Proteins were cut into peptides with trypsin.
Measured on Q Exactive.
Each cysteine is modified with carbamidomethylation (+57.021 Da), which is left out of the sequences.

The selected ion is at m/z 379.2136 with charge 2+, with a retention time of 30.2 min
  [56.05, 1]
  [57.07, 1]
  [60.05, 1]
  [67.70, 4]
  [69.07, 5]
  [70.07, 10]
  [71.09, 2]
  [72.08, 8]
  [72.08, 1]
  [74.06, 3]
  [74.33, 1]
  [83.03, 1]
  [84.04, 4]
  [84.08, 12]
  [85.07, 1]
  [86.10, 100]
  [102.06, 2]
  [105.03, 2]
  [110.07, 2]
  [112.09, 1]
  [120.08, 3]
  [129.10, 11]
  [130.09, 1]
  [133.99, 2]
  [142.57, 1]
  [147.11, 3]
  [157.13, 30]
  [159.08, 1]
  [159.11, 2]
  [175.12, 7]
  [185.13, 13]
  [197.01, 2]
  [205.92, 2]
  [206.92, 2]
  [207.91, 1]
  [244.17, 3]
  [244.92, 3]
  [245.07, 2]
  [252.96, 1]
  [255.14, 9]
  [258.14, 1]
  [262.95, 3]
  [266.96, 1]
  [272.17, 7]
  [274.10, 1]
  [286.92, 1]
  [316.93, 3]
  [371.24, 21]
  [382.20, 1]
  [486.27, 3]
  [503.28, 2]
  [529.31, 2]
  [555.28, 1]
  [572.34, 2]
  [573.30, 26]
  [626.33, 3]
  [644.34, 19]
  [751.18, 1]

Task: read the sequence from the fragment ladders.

Precursor m/z 379.2136 at 2+ works out to 756.413 Da neutral mass.

Reading from the C-terminal end, the y series starts at water plus a proton (19.018):
y1 175.12: +156.10 = R
y2 272.17: +97.05 = P
y3 371.24: +99.07 = V
y4 486.27: +115.03 = D
y5 573.30: +87.03 = S
y6 644.34: +71.04 = A
MH+ exceeds the last y ion by 113.08, corresponding to L/I

Assigned peptide IASDVPR, theoretical mass 756.413 Da. Caveat: nothing in these steps tells L from I.

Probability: 99%
Peak assignments: 175.12 y1, 272.17 y2, 371.24 y3, 486.27 y4, 573.30 y5, 644.34 y6, 185.13 b2, 255.14 y2-NH3, 555.28 y5-H2O, 626.33 y6-H2O, 157.13 a2, 244.17 a3, 159.08 internal AS, 274.10 internal ASD, 60.05 Imm-S, 70.07 Imm-P, 72.08 Imm-V, 86.10 Imm-L/I, 112.09 Imm-R-NH3